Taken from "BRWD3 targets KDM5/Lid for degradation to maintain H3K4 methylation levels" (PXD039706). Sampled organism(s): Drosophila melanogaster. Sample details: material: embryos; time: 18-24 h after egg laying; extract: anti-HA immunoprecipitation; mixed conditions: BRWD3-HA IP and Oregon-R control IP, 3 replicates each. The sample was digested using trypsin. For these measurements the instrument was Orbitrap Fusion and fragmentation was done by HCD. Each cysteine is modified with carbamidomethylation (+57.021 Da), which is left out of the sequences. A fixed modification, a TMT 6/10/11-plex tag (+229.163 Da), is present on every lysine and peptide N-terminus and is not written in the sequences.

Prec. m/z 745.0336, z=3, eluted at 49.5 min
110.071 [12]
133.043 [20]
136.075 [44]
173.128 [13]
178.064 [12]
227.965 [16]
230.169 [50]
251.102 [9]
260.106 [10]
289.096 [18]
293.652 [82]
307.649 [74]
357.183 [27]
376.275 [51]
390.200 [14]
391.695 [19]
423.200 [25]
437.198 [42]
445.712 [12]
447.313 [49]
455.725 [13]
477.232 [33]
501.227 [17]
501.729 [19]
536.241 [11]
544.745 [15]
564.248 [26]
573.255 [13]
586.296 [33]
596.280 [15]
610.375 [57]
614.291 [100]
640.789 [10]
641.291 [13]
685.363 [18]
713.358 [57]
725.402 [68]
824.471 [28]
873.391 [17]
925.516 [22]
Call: CSHVCQSGYTVDYAK
Probability correct: 0.99
Precursor error: +3.6 ppm; Intensity explained: 80%; From protein: Cathepsin B, isoform A (CtsB, Q9VY87); Position in protein: 213-227; Precursor neutral mass: 2232.079 Da; Order taken from the database: none
Ion assignments: 376.28 is y1 | 447.31 is y2 | 610.38 is y3 | 725.40 is y4 | 824.47 is y5 | 925.52 is y6 | 390.20 is b1 | 477.23 is b2 | 614.29 is b3 | 307.65 is b3(2+) | 713.36 is b4 | 357.18 is b4(2+) | 873.39 is b5 | 437.20 is b5(2+) | 501.23 is b6(2+) | 544.75 is b7(2+) | 573.26 is b8(2+) | 596.28 is b3-H2O | 564.25 is b8-H2O(2+) | 586.30 is a3 | 685.36 is a4 | 260.11 is int VC | 289.10 is int CQ | 110.07 is immonium H | 133.04 is immonium C(cam) | 136.08 is immonium Y | 230.17 is intact tag | 501.73 is b6(2+) isotope